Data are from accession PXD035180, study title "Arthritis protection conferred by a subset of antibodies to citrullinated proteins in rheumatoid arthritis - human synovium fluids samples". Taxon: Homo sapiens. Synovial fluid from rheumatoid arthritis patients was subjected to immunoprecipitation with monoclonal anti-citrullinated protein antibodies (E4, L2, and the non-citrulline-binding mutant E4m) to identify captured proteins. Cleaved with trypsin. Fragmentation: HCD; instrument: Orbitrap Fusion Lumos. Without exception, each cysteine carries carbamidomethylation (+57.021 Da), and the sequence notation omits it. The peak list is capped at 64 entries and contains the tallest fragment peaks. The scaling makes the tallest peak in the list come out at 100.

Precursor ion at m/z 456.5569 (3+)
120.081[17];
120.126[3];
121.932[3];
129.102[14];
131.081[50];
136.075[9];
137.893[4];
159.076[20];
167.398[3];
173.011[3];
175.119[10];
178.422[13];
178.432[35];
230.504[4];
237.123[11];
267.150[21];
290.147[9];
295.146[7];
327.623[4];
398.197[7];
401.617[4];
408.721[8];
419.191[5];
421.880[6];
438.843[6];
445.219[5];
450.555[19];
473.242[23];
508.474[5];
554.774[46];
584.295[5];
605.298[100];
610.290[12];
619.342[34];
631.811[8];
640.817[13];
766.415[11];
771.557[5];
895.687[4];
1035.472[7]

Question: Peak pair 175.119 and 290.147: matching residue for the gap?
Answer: Observed 115.028, residue mass 115.027, matched to aspartate (D).

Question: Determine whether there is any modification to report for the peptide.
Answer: No reportable modification.

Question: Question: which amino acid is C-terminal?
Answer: Residue: arginine (R).

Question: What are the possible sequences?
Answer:
1. SATYELQREDR (99%)

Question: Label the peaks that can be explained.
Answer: 175.119 y1+, 290.147 y2+, 419.191 y3+, 408.721 y6++, 473.242 y7++, 554.774 y8++, 605.298 y9++, 640.817 y10++, 159.076 b2+, 631.811 y10-H2O++, 131.081 a2+, 450.555 prec-H2O+++, 136.075 imm Y

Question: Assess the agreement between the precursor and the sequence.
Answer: Since the calculated m/z is 456.5565, the error works out to +0.8 ppm.